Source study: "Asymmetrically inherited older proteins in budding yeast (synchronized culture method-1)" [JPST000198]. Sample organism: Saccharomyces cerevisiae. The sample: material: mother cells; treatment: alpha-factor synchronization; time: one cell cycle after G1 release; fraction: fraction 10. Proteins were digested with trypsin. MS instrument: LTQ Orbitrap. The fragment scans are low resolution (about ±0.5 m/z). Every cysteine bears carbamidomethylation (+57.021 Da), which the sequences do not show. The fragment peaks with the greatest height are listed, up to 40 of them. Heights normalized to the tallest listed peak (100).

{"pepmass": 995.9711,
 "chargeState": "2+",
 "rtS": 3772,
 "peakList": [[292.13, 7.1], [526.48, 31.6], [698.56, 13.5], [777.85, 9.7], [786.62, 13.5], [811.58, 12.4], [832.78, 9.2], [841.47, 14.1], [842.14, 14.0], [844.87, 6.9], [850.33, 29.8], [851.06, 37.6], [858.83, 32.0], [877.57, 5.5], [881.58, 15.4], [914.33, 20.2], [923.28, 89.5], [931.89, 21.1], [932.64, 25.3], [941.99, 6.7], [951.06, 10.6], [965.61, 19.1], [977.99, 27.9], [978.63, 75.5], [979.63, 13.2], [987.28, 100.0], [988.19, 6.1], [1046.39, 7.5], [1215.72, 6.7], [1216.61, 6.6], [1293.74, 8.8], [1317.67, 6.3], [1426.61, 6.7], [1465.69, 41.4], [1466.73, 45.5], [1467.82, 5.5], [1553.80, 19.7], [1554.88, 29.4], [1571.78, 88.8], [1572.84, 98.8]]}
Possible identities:
1) MCKPGTTFQELGDHIEK: very strong, 99%
Precursor mass error: -0.6 ppm
Backbone bonds with an ion: 7 of 16
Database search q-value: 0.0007
From protein: Methionine aminopeptidase 1 (MAP1, Q01662)
Protein positions: 262-278
Measured neutral mass: 1989.928 Da
Order not shown by the fragments: M1-C2, P4-T7, F8-E10, G12-D13, H14-I15, E16-K17
Fragment ions:
292.13 b2
526.48 y4
698.56 y6
786.62 y14^2
811.58 y7
841.47 y15-H2O^2
858.83 b15^2
923.28 b16^2 or b8
987.28 parent-H2O^2
1215.72 y10
1293.74 b11
1465.69 b13
1466.73 b13 13C
1553.80 y14-H2O
1554.88 y14-NH3
1571.78 y14
1572.84 y14 13C